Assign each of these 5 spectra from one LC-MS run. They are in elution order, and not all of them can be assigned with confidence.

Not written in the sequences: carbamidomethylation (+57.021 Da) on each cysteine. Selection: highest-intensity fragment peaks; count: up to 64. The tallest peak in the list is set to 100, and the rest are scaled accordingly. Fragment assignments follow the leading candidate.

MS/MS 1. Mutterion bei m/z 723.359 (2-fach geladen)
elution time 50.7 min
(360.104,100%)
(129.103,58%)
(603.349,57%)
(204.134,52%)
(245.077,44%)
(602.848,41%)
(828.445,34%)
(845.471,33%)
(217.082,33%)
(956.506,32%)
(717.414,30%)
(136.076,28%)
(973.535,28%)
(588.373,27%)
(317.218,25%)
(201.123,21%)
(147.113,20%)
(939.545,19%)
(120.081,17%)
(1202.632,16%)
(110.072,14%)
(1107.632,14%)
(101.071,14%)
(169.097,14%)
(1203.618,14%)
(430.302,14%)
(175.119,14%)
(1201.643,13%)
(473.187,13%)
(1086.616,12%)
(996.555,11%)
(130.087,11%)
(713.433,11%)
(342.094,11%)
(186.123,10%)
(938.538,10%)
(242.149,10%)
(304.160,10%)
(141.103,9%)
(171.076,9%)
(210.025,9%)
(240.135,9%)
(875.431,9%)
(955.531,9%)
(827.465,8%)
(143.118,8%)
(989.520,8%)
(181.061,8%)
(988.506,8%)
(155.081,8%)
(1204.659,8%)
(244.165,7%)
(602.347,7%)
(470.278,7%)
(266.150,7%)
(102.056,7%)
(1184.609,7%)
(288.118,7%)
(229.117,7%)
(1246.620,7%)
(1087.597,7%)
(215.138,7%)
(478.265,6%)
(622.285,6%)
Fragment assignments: 147.113 y1 | 204.134 y2 | 317.218 y3 | 430.302 y4 | 588.373 y6 | 717.414 y7 | 845.471 y8 | 973.535 y9 | 1086.616 y10 | 1201.643 y11 | 245.077 b2 | 360.104 b3 | 473.187 b4 | 129.103 y1-H2O | 130.087 y1-NH3 | 186.123 y2-H2O | 827.465 y8-H2O | 828.445 y8-NH3 | 956.506 y9-NH3 | 478.265 y9-H2O^2 | 1184.609 y11-NH3 | 342.094 b3-H2O | 217.082 a2 | 201.123 int(DL-CO) | 215.138 int(TL) | 229.117 int(DL) | 242.149 int(LQ) | 288.118 int(EGT) | 101.071 Q immonium | 102.056 E immonium
Peptide candidates:
1. DEDLQQEGTLLGK, 0.99
Calculated monoisotopic mass: 1444.7046 Da
Species: Homo sapiens

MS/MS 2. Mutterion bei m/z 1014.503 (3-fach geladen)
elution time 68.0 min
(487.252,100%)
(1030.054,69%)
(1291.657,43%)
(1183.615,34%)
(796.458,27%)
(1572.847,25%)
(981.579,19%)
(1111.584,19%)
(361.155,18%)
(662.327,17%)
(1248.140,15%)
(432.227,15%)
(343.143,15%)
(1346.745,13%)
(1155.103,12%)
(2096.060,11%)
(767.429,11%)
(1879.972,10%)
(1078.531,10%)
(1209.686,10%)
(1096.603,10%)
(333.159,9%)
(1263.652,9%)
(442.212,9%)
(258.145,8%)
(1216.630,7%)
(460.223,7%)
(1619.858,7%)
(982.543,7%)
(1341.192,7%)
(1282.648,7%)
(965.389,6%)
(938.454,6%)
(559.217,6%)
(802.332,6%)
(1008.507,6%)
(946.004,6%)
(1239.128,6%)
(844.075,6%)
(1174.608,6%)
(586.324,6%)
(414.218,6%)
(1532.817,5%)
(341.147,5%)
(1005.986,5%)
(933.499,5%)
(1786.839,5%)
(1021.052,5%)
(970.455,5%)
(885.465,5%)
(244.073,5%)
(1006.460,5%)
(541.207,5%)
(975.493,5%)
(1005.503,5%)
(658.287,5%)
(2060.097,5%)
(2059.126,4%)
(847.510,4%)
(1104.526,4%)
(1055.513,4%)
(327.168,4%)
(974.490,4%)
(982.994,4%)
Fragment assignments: 487.252 y4 | 586.324 y5 | 796.458 y7 | 981.579 y9 | 1096.603 y10 | 1209.686 y11 | 1346.745 y12 | 1532.817 y13 | 1619.858 y14 | 946.004 y17^2 | 1030.054 y19^2 | 1111.584 y20^2 | 1155.103 y21^2 | 1183.615 y22^2 | 1248.140 y23^2 | 1291.657 y24^2 | 1341.192 y25^2 | 258.145 y2-H2O | 1021.052 y19-H2O^2 | 1174.608 y22-H2O^2 | 1239.128 y23-H2O^2 | 1282.648 y24-H2O^2 | 327.168 int(PAGT) | 341.147 int(PNE) | 343.143 int(TCV-H2O) | 361.155 int(TCV)
Peptide candidates:
1. (+42.01)-GTCVSEGSYPAGTLSWHLDGKPLVPNEK, 0.90
Calculated monoisotopic mass: 3040.4600 Da
Species: Homo sapiens

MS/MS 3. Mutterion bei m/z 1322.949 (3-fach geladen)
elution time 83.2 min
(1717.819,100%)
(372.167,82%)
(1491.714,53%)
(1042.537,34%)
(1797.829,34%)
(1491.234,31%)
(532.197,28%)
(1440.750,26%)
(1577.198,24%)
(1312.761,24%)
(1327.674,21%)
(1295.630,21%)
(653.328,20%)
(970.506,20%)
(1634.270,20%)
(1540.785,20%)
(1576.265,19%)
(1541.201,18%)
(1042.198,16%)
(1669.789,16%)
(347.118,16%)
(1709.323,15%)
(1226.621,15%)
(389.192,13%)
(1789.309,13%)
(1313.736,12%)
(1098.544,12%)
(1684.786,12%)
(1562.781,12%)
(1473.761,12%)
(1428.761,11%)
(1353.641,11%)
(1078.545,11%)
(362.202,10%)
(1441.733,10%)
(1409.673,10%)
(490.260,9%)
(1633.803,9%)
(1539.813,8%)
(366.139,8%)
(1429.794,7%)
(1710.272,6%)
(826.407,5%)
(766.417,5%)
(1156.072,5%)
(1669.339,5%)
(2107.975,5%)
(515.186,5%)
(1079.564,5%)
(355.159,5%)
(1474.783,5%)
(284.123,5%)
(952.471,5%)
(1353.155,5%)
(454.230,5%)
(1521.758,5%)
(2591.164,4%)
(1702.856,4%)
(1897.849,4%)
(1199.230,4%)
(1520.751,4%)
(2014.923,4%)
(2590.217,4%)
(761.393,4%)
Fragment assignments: 362.202 y4 | 490.260 y5 | 653.328 y6 | 766.417 y7 | 970.506 y9 | 1098.544 y10 | 1226.621 y11 | 1327.674 y12 | 1440.750 y13 | 1539.813 y14 | 1702.856 y15 | 2590.217 y22 | 1295.630 y22^2 | 1353.155 y23^2 | 1409.673 y24^2 | 1491.234 y25^2 | 1576.265 y27^2 | 1633.803 y28^2 | 1717.819 y30^2 | 1797.829 y31^2 | 372.167 b3 | 532.197 b4 | 952.471 y9-H2O | 761.393 y14-H2O^2 | 1709.323 y30-NH3^2 | 1789.309 y31-NH3^2 | 284.123 int(PAD) | 347.118 int(WC) | 355.159 int(PADA) | 454.230 int(PADAV)
Peptide candidates:
1. NAWCPADAVYLDSEEERQEYVLTQQGFIYQGSAK as its M+1 isotope, 0.90
Calculated monoisotopic mass: 3964.8214 Da
Species: Homo sapiens

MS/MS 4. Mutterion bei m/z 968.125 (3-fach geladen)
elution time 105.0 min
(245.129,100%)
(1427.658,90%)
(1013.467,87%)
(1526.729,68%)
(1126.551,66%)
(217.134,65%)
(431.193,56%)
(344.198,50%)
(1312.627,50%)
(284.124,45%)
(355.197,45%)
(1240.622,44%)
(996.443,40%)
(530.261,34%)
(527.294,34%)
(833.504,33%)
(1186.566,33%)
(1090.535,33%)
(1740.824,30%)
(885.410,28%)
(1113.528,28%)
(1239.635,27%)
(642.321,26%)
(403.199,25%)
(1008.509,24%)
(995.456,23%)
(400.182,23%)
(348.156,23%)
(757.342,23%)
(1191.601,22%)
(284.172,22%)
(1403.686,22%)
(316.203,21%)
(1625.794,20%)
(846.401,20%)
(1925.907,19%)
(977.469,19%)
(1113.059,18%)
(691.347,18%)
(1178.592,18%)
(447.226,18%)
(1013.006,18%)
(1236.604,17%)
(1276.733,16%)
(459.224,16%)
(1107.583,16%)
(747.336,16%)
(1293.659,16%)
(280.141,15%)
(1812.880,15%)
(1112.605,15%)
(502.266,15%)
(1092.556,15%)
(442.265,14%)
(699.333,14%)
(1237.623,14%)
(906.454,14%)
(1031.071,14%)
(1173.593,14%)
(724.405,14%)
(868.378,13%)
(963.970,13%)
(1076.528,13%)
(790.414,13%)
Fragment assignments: 284.172 y2 | 527.294 y5 | 642.321 y6 | 757.342 y7 | 885.410 y8 | 1013.467 y9 | 1126.551 y10 | 1312.627 y11 | 1427.658 y12 | 1526.729 y13 | 1625.794 y14 | 1740.824 y15 | 1925.907 y17 | 1186.566 y21^2 | 284.124 b3 | 431.193 b4 | 530.261 b5 | 1090.535 b10 | 868.378 y8-NH3 | 995.456 y9-H2O | 996.443 y9-NH3 | 403.199 a4 | 502.266 a5 | 217.134 int(PF-CO) | 245.129 int(PF) | 344.198 int(PFV) | 348.156 int(FAE) | 400.182 int(VNAD) | 447.226 int(VFAE) | 691.347 int(PFVFAE)
Peptide candidates:
1. DAPFVFAEVNADVVDWIQQDDGSVHK as its M+1 isotope, 0.75
2. DAPFVFAEVN(+0.98)ADVVDWIQQDDGSVHK, 0.15
A deamidated peptide is hard to tell from a heavier isotope of the unmodified one.
Species: Homo sapiens

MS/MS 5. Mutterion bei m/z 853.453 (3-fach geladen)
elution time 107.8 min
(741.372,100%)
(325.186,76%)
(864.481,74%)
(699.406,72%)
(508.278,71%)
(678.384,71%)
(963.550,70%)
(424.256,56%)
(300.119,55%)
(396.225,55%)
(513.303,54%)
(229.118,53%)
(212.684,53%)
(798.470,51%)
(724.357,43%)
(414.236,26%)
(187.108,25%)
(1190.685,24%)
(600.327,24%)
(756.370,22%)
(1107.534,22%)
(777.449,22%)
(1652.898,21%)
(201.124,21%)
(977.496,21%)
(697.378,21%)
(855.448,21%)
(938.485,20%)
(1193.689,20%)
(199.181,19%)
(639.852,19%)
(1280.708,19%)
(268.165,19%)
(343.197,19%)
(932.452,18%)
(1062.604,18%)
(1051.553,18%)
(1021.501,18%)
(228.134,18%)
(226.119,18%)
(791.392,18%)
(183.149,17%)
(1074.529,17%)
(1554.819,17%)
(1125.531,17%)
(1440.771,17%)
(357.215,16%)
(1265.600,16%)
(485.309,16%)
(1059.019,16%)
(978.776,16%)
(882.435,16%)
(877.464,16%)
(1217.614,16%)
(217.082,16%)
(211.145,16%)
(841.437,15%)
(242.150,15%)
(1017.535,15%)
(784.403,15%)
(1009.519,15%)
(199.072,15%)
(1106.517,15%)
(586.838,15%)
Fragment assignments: 508.278 y4 | 678.384 y6 | 777.449 y7 | 864.481 y8 | 963.550 y9 | 1062.604 y10 | 1190.685 y11 | 217.082 b2 | 741.372 b7 | 586.838 y11-H2O^2 | 199.072 b2-H2O | 300.119 b3-H2O | 724.357 b7-NH3 | 268.165 int(PGI) | 325.186 int(PLN) | 343.197 int(KDV) | 357.215 int(IKD) | 396.225 int(PGIQ) | 414.236 int(QVVS) | 424.256 int(PLNV)
Peptide candidates:
1. DTTPLNVLCSPGIQVVSVGIKDVF, 0.90
Calculated monoisotopic mass: 2557.3462 Da
Species: Homo sapiens

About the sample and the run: Sample organism: Homo sapiens. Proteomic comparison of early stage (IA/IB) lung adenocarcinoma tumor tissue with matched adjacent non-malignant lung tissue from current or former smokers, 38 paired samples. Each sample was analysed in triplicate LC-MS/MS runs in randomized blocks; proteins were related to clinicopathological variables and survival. Sample conditions: material: lung tissue; clinical group: adjacent non-malignant lung tissue; method: nanoLC-MS/MS, Q Exactive Plus, data-dependent, label-free. Ions fragmented via HCD.